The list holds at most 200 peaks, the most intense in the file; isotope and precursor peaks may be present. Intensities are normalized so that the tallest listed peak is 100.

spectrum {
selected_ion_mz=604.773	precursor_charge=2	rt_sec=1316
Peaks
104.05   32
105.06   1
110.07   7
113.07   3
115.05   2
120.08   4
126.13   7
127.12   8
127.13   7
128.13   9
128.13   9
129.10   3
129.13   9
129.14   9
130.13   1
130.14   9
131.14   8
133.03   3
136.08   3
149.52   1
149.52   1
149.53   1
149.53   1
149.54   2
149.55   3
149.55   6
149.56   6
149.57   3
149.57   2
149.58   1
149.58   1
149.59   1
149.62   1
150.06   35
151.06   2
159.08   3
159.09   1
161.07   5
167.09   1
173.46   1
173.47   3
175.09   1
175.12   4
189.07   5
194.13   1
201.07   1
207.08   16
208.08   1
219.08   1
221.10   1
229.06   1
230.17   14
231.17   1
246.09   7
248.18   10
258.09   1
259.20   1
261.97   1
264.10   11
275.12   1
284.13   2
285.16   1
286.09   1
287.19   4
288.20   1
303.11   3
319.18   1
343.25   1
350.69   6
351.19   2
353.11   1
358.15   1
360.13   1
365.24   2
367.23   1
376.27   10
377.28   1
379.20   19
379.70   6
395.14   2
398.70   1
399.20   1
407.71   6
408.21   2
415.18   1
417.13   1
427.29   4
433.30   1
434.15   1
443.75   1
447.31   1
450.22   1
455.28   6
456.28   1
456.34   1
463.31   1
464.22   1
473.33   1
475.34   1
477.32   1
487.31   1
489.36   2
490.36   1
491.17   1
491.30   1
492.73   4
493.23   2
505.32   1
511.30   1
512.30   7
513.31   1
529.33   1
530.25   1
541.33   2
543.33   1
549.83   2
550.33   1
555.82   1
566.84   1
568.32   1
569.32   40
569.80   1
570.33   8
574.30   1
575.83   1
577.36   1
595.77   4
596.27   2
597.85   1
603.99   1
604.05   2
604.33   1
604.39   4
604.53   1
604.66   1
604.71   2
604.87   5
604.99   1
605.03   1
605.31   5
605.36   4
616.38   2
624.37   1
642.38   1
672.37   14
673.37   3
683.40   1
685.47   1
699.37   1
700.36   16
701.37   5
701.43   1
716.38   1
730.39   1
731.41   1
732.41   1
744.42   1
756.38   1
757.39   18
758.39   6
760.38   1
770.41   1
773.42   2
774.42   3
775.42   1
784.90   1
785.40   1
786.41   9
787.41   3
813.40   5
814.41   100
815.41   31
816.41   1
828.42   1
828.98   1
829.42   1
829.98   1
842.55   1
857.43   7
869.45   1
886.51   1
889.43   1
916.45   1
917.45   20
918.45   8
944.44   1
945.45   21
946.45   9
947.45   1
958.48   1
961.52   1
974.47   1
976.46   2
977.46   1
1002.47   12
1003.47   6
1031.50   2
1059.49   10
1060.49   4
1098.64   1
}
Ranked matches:
#1 [TMT6plex]-GPAGGMGGMGGM (confidence 0.99)
Modifications: a TMT 6/10/11-plex tag on the N-terminus; Elemental formula: C45[13C]4H82N13[15N]O15S3; Explained intensity: 68%; Cleavages seen: 10 of 11; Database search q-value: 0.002; Protein: Mitochondrial heat shock protein 60-like protein (CTHT_0006080, G0RYB3); Species: Chaetomium thermophilum; Stretches of unproven order: P2-A3
Interpreted peaks:
| m/z | ion |
|---|---|
| 814.41 | b8 |
| 569.32 | b5 |
| 150.06 | y1 |
| 104.05 | imm. M |
| 815.41 | b8 iso1 |
| 945.45 | b9 |
| 917.45 | a9 |
| 757.39 | b7 |
| 207.08 | y2 |
| 700.36 | b6 |
| 230.17 | tag ion |
| 672.37 | a6 |
| 1002.47 | b10 |
| 264.10 | y3 |
| 1059.49 | b11 |
| 946.45 | b9 iso1 |
| 129.13 | reporter |
| 128.13 | reporter |
| 129.14 | reporter |
| 786.41 | a8 |
| 128.13 | reporter |
| 130.14 | reporter |
| 131.14 | reporter |
| 918.45 | a9 iso1 |
| 127.12 | reporter |
| 570.33 | b5 iso1 |
| 126.13 | reporter |
| 127.13 | reporter |
| 512.30 | b4 |
| 246.09 | y3-H2O |
| 1003.47 | b10 iso1 |
| 455.28 | b3 |
| 758.39 | b7 iso1 |
| 189.07 | y2-H2O |
| 701.37 | b6 iso1 |
| 1060.49 | b11 iso1 |
| 287.19 | b1 |
| 427.29 | a3 |
| 595.77 | precursor-H2O²⁺ |
| 673.37 | a6 iso1 |
| 303.11 | internal GGMG |
| 787.41 | a8 iso1 |
| 395.14 | y4 |
| 1031.50 | a11 |
| 596.27 | precursor-H2O²⁺ iso1 |
| 115.05 | internal GG |
| 541.33 | a5 |
| 151.06 | y1 iso1 |
| 513.31 | b4 iso1 |
| 974.47 | a10 |
| 105.06 | imm. M iso1 |
| 231.17 | tag ion iso1 |
| 816.41 | b8 iso2 |
| 456.28 | b3 iso1 |
| 130.13 | reporter |
| 259.20 | a1 |
| 947.45 | b9 iso2 |
| 208.08 | y2 iso1 |

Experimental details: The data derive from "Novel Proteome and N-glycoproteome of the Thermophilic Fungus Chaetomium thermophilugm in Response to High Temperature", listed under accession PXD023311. Sample species: Thermochaetoides thermophila. Conditions of this sample: strain: CGMCC 3.17990; material: mycelium; medium: CCM medium; time: 3 days growth; temperature: 30, 50 and 55 °C mixed in one TMT set; fraction: 5. The peptides come from proteins digested with trypsin. The fragmentation method was HCD, and the measurements were made on Q Exactive Plus.